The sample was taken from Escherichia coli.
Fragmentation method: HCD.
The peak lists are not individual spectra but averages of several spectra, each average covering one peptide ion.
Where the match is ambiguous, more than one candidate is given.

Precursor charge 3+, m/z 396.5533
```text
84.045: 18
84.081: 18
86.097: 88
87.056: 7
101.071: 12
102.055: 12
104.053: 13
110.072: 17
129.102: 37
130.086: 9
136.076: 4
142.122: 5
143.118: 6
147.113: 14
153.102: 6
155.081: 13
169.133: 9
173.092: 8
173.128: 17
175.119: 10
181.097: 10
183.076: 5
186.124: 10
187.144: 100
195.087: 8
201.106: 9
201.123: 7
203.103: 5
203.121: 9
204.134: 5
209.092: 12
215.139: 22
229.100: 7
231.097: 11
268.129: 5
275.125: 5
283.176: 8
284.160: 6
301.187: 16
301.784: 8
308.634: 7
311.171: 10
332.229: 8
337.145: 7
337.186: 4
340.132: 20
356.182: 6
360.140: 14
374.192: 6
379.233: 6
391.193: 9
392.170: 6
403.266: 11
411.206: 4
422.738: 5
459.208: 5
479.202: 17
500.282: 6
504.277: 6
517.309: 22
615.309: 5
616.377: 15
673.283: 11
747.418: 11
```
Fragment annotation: 84.045 is immonium E-H2O, 84.081 is immonium K-NH3, 86.097 is immonium L/I, 87.056 is immonium N, 102.055 is immonium E, 104.053 is immonium M, 129.102 is y1-H2O, 130.086 is y1-NH3, 147.113 is y1, 187.144 is a2, 215.139 is b2, 332.229 is y3, 403.266 is y4, 422.738 is y8(2+), 500.282 is y5-NH3, 517.309 is y5, 616.377 is y6, 747.418 is y7
Top candidate: TIEPMVNAGKK [firm]
Modified residues: none
Elemental formula: C51H90N14O16S
Calculated mass: 1186.6380 Da
Protein: Methionine aminopeptidase (map, P0AE18)
Protein positions: 202-212